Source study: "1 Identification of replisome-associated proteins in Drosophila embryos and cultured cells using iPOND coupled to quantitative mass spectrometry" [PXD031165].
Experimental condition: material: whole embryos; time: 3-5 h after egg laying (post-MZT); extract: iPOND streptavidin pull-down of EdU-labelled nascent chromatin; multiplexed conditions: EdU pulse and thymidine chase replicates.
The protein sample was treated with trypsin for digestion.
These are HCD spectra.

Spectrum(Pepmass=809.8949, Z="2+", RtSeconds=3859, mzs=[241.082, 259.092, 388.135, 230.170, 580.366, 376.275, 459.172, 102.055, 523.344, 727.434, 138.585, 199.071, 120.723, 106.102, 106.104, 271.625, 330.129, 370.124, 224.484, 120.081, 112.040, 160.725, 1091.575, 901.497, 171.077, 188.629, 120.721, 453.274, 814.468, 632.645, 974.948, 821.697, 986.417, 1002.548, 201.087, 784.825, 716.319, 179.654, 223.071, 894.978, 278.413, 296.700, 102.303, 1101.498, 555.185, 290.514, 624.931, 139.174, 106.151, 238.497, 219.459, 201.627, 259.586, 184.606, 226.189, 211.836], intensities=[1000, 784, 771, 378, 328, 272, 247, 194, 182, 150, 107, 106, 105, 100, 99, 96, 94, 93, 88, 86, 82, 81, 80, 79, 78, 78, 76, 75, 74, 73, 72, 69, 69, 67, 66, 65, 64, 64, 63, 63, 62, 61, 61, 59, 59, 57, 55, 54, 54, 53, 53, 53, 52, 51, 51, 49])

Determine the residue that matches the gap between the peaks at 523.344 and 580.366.
A gap of 57.022 fits glycine (G), residue mass 57.021.

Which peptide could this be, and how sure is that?
1. [+42.0106]-SEEAASTSSFGFK[+229.1629] (prob. 0.99)

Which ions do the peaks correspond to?
* 102.055 = a1
* 120.081 = imm(F)
* 201.087 = int. EA
* 230.170 = tag ion
* 241.082 = b2-H2O
* 259.092 = b2
* 330.129 = int. EEA
* 370.124 = b3-H2O
* 376.275 = y1
* 388.135 = b3
* 459.172 = b4
* 523.344 = y2
* 580.366 = y3
* 727.434 = y4
* 814.468 = y5
* 901.497 = y6
* 1002.548 = y7

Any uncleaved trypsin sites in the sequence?
There are none.

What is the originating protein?
CG4973 protein (CG4973, A0ANM9), residues 2 to 14; it is shared, with other genes numbering 1.